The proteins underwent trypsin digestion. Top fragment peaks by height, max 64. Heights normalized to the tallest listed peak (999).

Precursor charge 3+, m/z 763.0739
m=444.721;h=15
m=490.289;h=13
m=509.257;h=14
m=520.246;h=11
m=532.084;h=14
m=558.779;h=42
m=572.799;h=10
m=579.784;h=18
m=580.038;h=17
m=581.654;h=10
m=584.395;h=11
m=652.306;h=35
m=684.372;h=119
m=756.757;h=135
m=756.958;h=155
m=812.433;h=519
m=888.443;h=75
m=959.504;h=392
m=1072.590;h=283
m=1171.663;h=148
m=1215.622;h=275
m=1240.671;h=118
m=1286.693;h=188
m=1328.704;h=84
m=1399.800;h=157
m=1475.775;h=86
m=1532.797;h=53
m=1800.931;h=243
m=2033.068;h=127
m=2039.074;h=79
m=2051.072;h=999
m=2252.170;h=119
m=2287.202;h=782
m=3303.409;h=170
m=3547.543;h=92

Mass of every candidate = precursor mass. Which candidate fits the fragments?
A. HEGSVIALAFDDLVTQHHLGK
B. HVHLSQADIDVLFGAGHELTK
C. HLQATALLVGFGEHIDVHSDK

Answer: B (HVHLSQADIDVLFGAGHELTK). Matches among the b and y ions: 0 for A, 16 for B and 0 for C.

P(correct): 99%
Ion assignments: y4 (490.289), y6 +GH (684.372), y8 +GA (812.433), y9 +F (959.504), y10 +L (1072.590), y11 +V (1171.663), y12 +D (1286.693), y17 (1800.931), y19 +HL (2051.072), b8 (888.443), b8²⁺ (444.721), b10²⁺ +ID (558.779), b11 +V (1215.622), b12 +L (1328.704), b13 +F (1475.775), b14 +G (1532.797), y19-H2O (2033.068), prec (2287.202)